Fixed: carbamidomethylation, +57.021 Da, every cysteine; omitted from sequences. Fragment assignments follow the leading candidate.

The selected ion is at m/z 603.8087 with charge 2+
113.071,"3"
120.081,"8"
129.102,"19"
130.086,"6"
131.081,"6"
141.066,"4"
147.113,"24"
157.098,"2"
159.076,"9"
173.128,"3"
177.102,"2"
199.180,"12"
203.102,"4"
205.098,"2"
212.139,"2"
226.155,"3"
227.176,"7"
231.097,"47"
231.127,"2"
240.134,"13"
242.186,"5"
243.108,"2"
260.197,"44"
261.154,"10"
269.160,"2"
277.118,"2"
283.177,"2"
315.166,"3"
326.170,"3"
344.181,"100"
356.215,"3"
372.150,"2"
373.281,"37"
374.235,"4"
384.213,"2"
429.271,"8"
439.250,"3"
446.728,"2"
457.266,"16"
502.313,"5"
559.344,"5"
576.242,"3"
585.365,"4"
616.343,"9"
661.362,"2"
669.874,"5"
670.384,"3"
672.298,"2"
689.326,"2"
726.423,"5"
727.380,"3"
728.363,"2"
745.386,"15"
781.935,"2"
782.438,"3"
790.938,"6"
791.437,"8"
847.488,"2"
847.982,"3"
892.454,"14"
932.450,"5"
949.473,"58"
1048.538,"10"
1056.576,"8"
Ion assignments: y1 +K 147.113; y2 +N 261.154; y3 +I 374.235; y5 +NQ 616.343; y6 +E 745.386; y7 +F 892.454; y7 2+ 446.728; y8 +G 949.473; y9 +V 1048.538; b2 +GT 159.076; b4 +VG 315.166; y1-H2O 129.102; y1-NH3 130.086; y6-H2O 727.380; y6-NH3 728.363; y8-NH3 932.450; b2-H2O 141.066; b3-H2O 240.134; a2 131.081; int ENQ 372.150; imm F 120.081
Putative peptide: GTVGFENQINK
ID confidence: 99%
Mods: none; Order not shown by the fragments: G1-T2, N7-Q8

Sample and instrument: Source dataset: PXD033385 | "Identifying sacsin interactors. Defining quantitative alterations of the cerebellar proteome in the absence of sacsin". Species listed for the study: Homo sapiens and Mus musculus. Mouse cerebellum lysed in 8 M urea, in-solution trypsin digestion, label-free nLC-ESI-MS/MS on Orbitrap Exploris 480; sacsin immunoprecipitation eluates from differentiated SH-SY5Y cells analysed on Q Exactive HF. Peptides were generated by digestion with trypsin. Fragmentation was done with HCD.